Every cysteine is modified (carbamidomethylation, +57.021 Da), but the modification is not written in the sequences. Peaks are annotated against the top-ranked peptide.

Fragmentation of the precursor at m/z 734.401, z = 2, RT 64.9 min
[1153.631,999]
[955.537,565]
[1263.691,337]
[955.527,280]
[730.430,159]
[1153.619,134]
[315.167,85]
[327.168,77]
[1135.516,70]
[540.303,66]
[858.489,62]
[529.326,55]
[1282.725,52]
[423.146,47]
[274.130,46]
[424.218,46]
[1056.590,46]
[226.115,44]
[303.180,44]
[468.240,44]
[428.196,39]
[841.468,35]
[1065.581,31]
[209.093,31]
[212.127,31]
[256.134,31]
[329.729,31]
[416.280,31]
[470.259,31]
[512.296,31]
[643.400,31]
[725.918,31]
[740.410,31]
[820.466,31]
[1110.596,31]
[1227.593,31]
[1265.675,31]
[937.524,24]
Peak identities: 303.180 is y2; 315.167 is b3; 327.168 is int. QPT; 643.400 is y5; 730.430 is y6; 841.468 is y7-NH3; 858.489 is y7; 937.524 is y8-H2O; 955.527 is y8; 1056.590 is y9; 1153.631 is y10; 1263.691 is y11-H2O
Candidate peptides:
1. SVQPTPQSNILQR - 0.99
Chemical formula: C62H106N20O21; Monoisotopic mass: 1466.7841 Da; Share of listed intensity explained: 57%; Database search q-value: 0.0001; Stretches of unproven order: S1-Q3, N9-L11, Q12-R13

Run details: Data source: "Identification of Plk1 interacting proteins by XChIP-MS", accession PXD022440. This one is from Xenopus laevis. Experimental condition: material: chromatin immunoprecipitate from sperm nuclei replicated in egg extract; extract: formaldehyde cross-linked chromatin immunoprecipitation, in-gel tryptic digest. Enzyme: trypsin. The measurements were made on TripleTOF 4600.